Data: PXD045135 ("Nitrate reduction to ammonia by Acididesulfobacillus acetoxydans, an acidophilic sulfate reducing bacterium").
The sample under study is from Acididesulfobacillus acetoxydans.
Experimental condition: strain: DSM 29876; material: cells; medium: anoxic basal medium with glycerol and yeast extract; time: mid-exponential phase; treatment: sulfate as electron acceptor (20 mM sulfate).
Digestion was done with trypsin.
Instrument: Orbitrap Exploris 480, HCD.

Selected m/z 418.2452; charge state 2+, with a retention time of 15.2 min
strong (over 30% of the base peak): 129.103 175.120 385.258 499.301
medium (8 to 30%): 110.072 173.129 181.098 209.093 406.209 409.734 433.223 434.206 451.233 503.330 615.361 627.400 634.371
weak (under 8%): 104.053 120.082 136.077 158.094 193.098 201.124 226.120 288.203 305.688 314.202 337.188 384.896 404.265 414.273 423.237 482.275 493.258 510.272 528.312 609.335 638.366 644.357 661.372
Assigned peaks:
  175.120 y1 +R
  288.203 y2 +L
  385.258 y3 +P
  305.688 y6²⁺ +GAP
  226.120 b2 +PQ
  451.233 b5 +GAP
  661.372 b7 +PL
  158.094 y1-NH3
  209.093 b2-NH3
  433.223 b5-H2O
  434.206 b5-NH3
  423.237 a5
  409.734 p-NH3²⁺
Proposed peptides:
1) PQGAPPLR: likely, 80%